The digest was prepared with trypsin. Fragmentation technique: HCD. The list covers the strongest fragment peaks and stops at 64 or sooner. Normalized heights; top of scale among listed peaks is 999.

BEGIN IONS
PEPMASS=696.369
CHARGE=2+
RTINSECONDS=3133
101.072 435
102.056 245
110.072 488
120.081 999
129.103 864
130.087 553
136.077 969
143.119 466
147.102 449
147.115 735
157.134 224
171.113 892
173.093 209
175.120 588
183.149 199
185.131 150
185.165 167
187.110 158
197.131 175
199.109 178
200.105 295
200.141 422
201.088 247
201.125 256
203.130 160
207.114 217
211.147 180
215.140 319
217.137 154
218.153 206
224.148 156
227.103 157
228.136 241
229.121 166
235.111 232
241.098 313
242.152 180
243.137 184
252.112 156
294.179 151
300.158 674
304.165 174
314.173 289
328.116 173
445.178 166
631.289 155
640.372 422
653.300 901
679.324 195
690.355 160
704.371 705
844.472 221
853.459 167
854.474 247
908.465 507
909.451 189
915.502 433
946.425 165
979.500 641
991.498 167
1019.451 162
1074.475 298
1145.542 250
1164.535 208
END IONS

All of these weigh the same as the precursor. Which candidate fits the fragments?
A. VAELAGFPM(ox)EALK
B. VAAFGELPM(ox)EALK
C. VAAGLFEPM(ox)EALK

A fits best. Matched ions (b and y): 6 for A, 4 for B and 4 for C.

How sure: near certain, 98%
Interpreted peaks:
| m/z | ion |
|---|---|
| 102.06 | imm E |
| 120.08 | imm F |
| 129.10 | y(1)-H2O |
| 130.09 | y(1)-NH3 |
| 143.12 | a(2) |
| 147.12 | y(1) |
| 171.11 | b(2) |
| 242.15 | internal-LAG |
| 300.16 | b(3) |
| 314.17 | internal-AEL |
| 445.18 | internal-PM(ox)EA |
| 640.37 | y(6)-CH4SO |
| 704.37 | y(6) |
| 908.47 | y(8) |
| 915.50 | y(9)-CH4SO |
| 979.50 | y(9) |